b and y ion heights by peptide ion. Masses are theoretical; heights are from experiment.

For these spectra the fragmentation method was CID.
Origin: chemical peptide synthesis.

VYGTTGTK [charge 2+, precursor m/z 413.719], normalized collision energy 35
147.11  0.01 y1;
254.14  0.01 y5++;
263.14  0.30 b2;
305.18  0.01 y3;
320.16  0.02 b3;
364.18  0.04 y7++;
406.23  0.02 y4;
421.21  0.01 b4;
507.28  0.04 y5;
522.26  0.01 b5;
564.30  1.00 y6;
579.28  0.01 b6;
680.33  0.01 b7;
727.36  0.12 y7

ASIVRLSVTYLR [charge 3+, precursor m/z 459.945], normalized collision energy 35
159.08  0.09 b2;
175.12  0.01 y1;
226.14  0.02 y3++;
264.17  0.01 b5++;
272.16  0.04 b3;
276.66  0.11 y4++;
288.20  0.07 y2;
320.71  0.03 b6++;
326.19  0.06 y5++;
364.23  0.19 b7++;
371.23  0.03 b4;
413.76  0.14 b8++;
426.25  0.02 y7++;
451.27  0.20 y3;
464.28  0.01 b9++;
504.30  0.10 y8++;
527.33  0.03 b5;
545.82  0.02 b10++;
552.31  0.42 y4;
553.84  0.69 y9++;
602.36  0.03 b11++;
610.38  1.00 y10++;
640.41  0.03 b6;
651.38  0.15 y5;
653.90  0.15 y11++;
727.45  0.06 b7;
738.41  0.02 y6;
826.51  0.05 b8;
851.50  0.01 y7;
927.56  0.01 b9;
1090.63  0.01 b10

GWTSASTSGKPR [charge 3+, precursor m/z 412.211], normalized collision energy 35
136.59  0.01 y2++;
175.12  0.01 y1;
229.15  0.01 y4++;
244.11  0.50 b2;
272.66  0.02 y5++;
323.19  0.01 y6++;
345.16  0.09 b3;
366.70  0.03 y7++;
402.22  0.12 y8++;
432.19  0.01 b4;
445.74  0.37 y9++;
457.29  0.01 y4;
482.23  0.01 b10++;
496.26  0.01 y10++;
503.22  0.02 b5;
530.76  0.04 b11++;
544.32  1.00 y5;
589.30  0.01 y11++;
590.26  0.01 b6;
645.37  0.01 y6;
691.30  0.01 b7;
732.40  0.01 y7;
778.34  0.01 b8;
803.44  0.01 y8;
835.36  0.01 b9;
890.47  0.01 y9

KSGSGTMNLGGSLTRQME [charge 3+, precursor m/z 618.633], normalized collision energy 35
180.60  0.01 b4++;
209.11  0.01 b5++;
216.13  0.01 b2;
273.16  0.01 b3;
279.10  0.11 y2;
282.13  0.01 y4++;
325.15  0.01 b7++;
332.66  0.01 y5++;
360.19  0.02 b4;
382.17  0.01 b8++;
389.20  0.12 y6++;
407.16  0.07 y3;
417.21  0.04 b5;
432.72  0.03 y7++;
438.72  0.07 b9++;
461.23  0.10 y8++;
467.23  0.05 b10++;
489.74  0.17 y9++;
495.74  0.06 b11++;
518.26  0.08 b6;
539.25  0.14 b12++;
546.28  0.17 y10++;
563.26  0.25 y4;
595.80  0.17 b13++;
603.30  0.14 y11++;
646.32  0.16 b14++;
649.30  0.04 b7;
664.31  0.52 y5;
668.82  0.02 y12++;
719.34  0.03 y13++;
724.37  0.32 b15++;
747.86  0.04 y14++;
763.34  0.17 b8;
777.39  0.17 y6;
788.40  1.00 b16++;
791.37  0.10 y15++;
819.88  0.09 y16++;
863.40  0.26 y17++;
864.42  0.27 y7;
876.42  0.09 b9;
921.45  0.04 y8;
933.45  0.04 b10;
978.47  0.14 y9;
990.47  0.04 b11;
1077.50  0.03 b12;
1091.55  0.11 y10;
1190.58  0.01 b13;
1291.63  0.01 b14

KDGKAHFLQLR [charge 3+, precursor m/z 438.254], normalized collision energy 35
151.08  0.01 b3++;
175.12  0.12 y1;
215.13  0.01 b4++;
244.13  0.04 b2;
265.18  0.01 y4++;
288.20  0.08 y2;
301.15  0.04 b3;
319.17  0.06 b6++;
338.71  0.07 y5++;
392.71  0.11 b7++;
407.24  0.13 y6++;
416.26  0.27 y3;
429.25  0.59 b4;
442.76  0.04 y7++;
449.25  0.03 b8++;
500.28  0.02 b5;
506.81  0.04 y8++;
513.28  0.06 b9++;
529.35  0.24 y4;
535.32  0.35 y9++;
569.82  0.08 b10++;
592.83  1.00 y10++;
637.34  0.03 b6;
676.41  0.21 y5;
784.41  0.01 b7;
813.47  0.04 y6;
884.51  0.03 y7;
897.49  0.01 b8;
1012.61  0.01 y8

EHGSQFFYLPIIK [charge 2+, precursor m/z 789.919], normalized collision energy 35
260.20  0.08 y2;
267.11  0.13 b2;
324.13  0.07 b3;
373.28  0.03 y3;
411.16  0.02 b4;
417.18  0.01 b7++;
447.28  0.01 y7++;
470.33  1.00 y4;
498.71  0.01 b8++;
539.22  0.07 b5;
555.26  0.01 b9++;
583.42  0.34 y5;
603.78  0.05 b10++;
628.36  0.01 y10++;
660.32  0.05 b11++;
686.29  0.13 b6;
716.87  0.05 b12++;
725.40  0.25 y12++;
746.48  0.41 y6;
833.36  0.10 b7;
893.55  0.48 y7;
996.42  0.12 b8;
1040.62  0.51 y8;
1109.51  0.42 b9;
1168.68  0.15 y9;
1206.56  0.01 b10;
1255.71  0.12 y10;
1312.73  0.62 y11;
1319.64  0.05 b11;
1432.73  0.06 b12

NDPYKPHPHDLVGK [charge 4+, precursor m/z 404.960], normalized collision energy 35
147.11  0.01 y1;
152.10  0.01 y3++;
204.13  0.01 y2;
208.65  0.01 y4++;
223.46  0.01 y6+++;
230.08  0.08 b2;
266.16  0.01 y5++;
301.50  0.01 y8+++;
303.20  0.02 y3;
309.65  0.01 b5++;
317.16  0.01 b8+++;
327.13  0.01 b3;
333.85  0.01 y9+++;
334.69  0.01 y6++;
358.17  0.01 b6++;
362.84  0.01 b9+++;
376.55  0.02 y10+++;
383.22  0.04 y7++;
401.18  0.01 b10+++;
416.29  0.01 y4;
426.70  0.01 b7++;
438.88  0.01 b11+++;
463.25  1.00 y12+++;
490.19  0.01 b4;
490.91  0.01 b13+++;
500.27  0.03 y9++;
501.60  0.10 y13+++;
531.31  0.01 y5;
543.76  0.01 b9++;
564.32  0.01 y10++;
601.27  0.01 b10++;
618.29  0.01 b5;
645.85  0.01 y11++;
657.81  0.01 b11++;
668.37  0.01 y6;
694.38  0.01 y12++;
715.34  0.01 b6;
735.86  0.01 b13++;
765.43  0.01 y7;
852.40  0.01 b7;
999.54  0.01 y9

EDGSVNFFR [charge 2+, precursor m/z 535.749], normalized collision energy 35
175.12  0.06 y1;
245.08  0.18 b2;
292.15  0.01 y4++;
302.10  0.11 b3;
322.19  0.30 y2;
341.69  0.01 y5++;
385.20  0.01 y6++;
389.13  0.21 b4;
413.71  0.03 y7++;
469.26  0.33 y3;
471.23  0.09 y8++;
488.20  0.04 b5;
583.30  1.00 y4;
602.24  0.03 b6;
682.37  0.59 y5;
749.31  0.04 b7;
769.40  0.49 y6;
826.42  0.76 y7;
896.38  0.02 b8;
941.45  0.01 y8

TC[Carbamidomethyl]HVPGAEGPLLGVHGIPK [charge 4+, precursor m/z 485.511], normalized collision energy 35
147.11  0.07 y1;
179.13  0.01 y3++;
200.08  0.03 b3++;
207.64  0.01 y4++;
244.17  0.19 y2;
249.61  0.02 b4++;
262.09  0.01 b2;
274.17  0.03 y8+++;
276.17  0.05 y5++;
298.14  0.08 b5++;
325.70  0.01 y6++;
326.65  0.06 b6++;
344.22  0.33 y10+++;
354.21  0.28 y7++;
357.25  0.06 y3;
362.17  0.23 b7++;
363.23  0.32 y11+++;
399.14  0.17 b3;
406.24  0.10 y12+++;
410.76  0.30 y8++;
414.27  0.14 y4;
426.69  0.35 b8++;
455.20  0.52 b9++;
467.30  0.49 y9++;
481.28  0.01 y15+++;
498.21  0.25 b4;
503.72  0.03 b10++;
509.26  0.08 b15+++;
514.30  0.06 y16+++;
515.82  0.53 y10++;
528.26  0.02 b16+++;
544.33  1.00 y11++;
551.33  0.12 y5;
595.27  0.07 b5;
608.86  0.47 y12++;
613.33  0.06 y18+++;
616.81  0.08 b12++;
644.37  0.17 y13++;
650.40  0.03 y6;
652.29  0.07 b6;
672.89  0.29 y14++;
694.85  0.02 b14++;
707.42  0.14 y7;
721.41  0.08 y15++;
723.32  0.14 b7;
763.38  0.02 b15++;
791.89  0.03 b16++;
820.50  0.04 y8;
839.48  0.01 y17++;
848.44  0.01 b17++;
852.37  0.07 b8;
909.39  0.05 b9;
919.49  0.01 y18++;
933.59  0.01 y9;
1087.66  0.01 y11

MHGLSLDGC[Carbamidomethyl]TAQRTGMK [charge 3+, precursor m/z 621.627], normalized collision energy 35
220.11  0.01 b4++;
269.11  0.15 b2;
278.15  0.01 y2;
320.17  0.01 b6++;
326.13  0.03 b3;
335.17  0.01 y3;
396.21  0.02 y7++;
406.19  0.01 b8++;
436.22  0.02 y4;
439.21  0.03 b4;
486.21  0.03 b9++;
526.24  0.02 b5;
536.73  0.05 b10++;
555.26  0.14 y10++;
572.25  0.06 b11++;
592.32  0.05 y5;
612.78  0.44 y11++;
636.28  0.01 b12++;
639.33  0.01 b6;
669.32  0.03 y12++;
712.83  0.14 y13++;
714.33  0.03 b13++;
720.38  0.02 y6;
754.36  0.06 b7;
764.85  0.02 b14++;
769.38  0.11 y14++;
791.42  0.02 y7;
793.36  0.04 b15++;
797.89  1.00 y15++;
811.38  0.05 b8;
858.88  0.03 b16++;
866.42  0.10 y16++;
892.47  0.01 y8;
971.41  0.01 b9;
1052.50  0.01 y9;
1072.46  0.01 b10;
1109.52  0.01 y10;
1143.49  0.01 b11;
1224.55  0.01 y11

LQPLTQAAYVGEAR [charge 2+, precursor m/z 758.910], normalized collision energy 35
242.15  0.13 b2;
246.16  0.05 y2;
339.20  0.01 b3;
375.20  0.04 y3;
383.20  0.01 y7++;
418.72  0.01 y8++;
432.22  0.21 y4;
452.29  0.03 b4;
531.29  0.13 y5;
533.27  0.02 y10++;
553.33  0.04 b5;
589.81  0.01 y11++;
681.39  0.08 b6;
694.35  0.21 y6;
702.37  0.03 y13++;
752.43  0.01 b7;
765.39  0.19 y7;
823.47  0.10 b8;
836.43  0.20 y8;
964.48  0.16 y9;
986.53  0.07 b9;
1065.53  0.21 y10;
1085.60  0.14 b10;
1142.62  0.03 b11;
1178.62  0.02 y11;
1271.66  0.02 b12;
1275.67  1.00 y12;
1342.70  0.01 b13;
1403.73  0.01 y13

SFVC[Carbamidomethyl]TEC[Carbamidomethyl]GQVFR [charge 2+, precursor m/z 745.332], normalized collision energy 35
235.11  0.14 b2;
322.19  0.38 y2;
334.18  0.17 b3;
421.26  0.35 y3;
448.21  0.01 y7++;
494.21  0.08 b4;
549.31  0.11 y4;
578.75  0.46 y9++;
595.25  0.07 b5;
606.34  0.37 y5;
628.28  1.00 y10++;
701.82  0.04 y11++;
724.30  0.15 b6;
766.37  0.57 y6;
884.33  0.11 b7;
895.41  0.41 y7;
941.35  0.04 b8;
996.46  0.57 y8;
1069.41  0.19 b9;
1156.49  0.61 y9;
1168.48  0.27 b10;
1255.56  0.09 y10;
1315.54  0.13 b11

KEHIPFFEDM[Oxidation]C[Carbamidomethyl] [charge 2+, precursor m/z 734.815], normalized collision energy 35
258.14  0.02 b2;
303.17  0.01 b5++;
326.08  0.08 y2;
395.20  0.04 b3;
441.11  0.04 y3;
450.24  0.01 b7++;
508.29  0.64 b4;
514.76  0.01 b8++;
570.15  0.02 y4;
572.28  0.02 b9++;
605.34  0.03 b5;
606.25  0.01 y9++;
645.79  0.12 b10++;
717.22  0.18 y5;
752.41  0.08 b6;
864.29  0.03 y6;
899.48  0.12 b7;
961.34  1.00 y7;
1028.52  0.09 b8;
1074.43  0.05 y8;
1143.55  0.13 b9;
1211.49  0.03 y9;
1290.58  0.05 b10;
1340.53  0.01 y10

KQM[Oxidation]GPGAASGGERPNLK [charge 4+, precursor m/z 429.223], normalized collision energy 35
129.08  0.05 b2++;
147.11  0.02 y1;
202.60  0.01 b3++;
209.80  0.05 y5+++;
231.11  0.04 b4++;
236.15  0.01 y4++;
252.82  0.01 y6+++;
257.16  0.03 b2;
260.20  0.01 y2;
279.64  0.06 b5++;
290.83  0.02 y8+++;
308.15  0.11 b6++;
314.20  0.02 y5++;
319.84  0.09 y9+++;
343.52  0.36 y10+++;
343.67  0.36 b7++;
367.20  0.13 y11+++;
374.24  0.01 y3;
379.19  0.22 b8++;
386.21  0.06 y12+++;
404.20  0.13 b3;
407.23  0.13 y7++;
415.20  0.12 b13+++;
418.56  0.34 y13+++;
422.70  0.26 b9++;
435.74  0.16 y8++;
437.57  0.18 y14+++;
447.55  0.01 b14+++;
451.21  0.01 b10++;
461.22  0.28 b4;
471.29  0.03 y4;
479.26  1.00 y9++;
479.72  1.00 b11++;
486.58  0.19 y15+++;
514.78  0.99 y10++;
523.26  0.05 b16+++;
529.26  0.06 y16+++;
544.25  0.03 b12++;
550.30  0.49 y11++;
558.27  0.05 b5;
578.81  0.88 y12++;
615.29  0.11 b6;
622.30  0.01 b13++;
627.33  0.09 y13++;
627.39  0.09 y5;
655.84  0.01 y14++;
686.33  0.11 b7;
729.36  0.01 y15++;
756.44  0.01 y6;
757.37  0.03 b8;
784.39  0.01 b16++;
813.46  0.01 y7;
844.40  0.01 b9;
870.48  0.01 y8;
901.42  0.01 b10;
957.51  0.01 y9;
1028.55  0.01 y10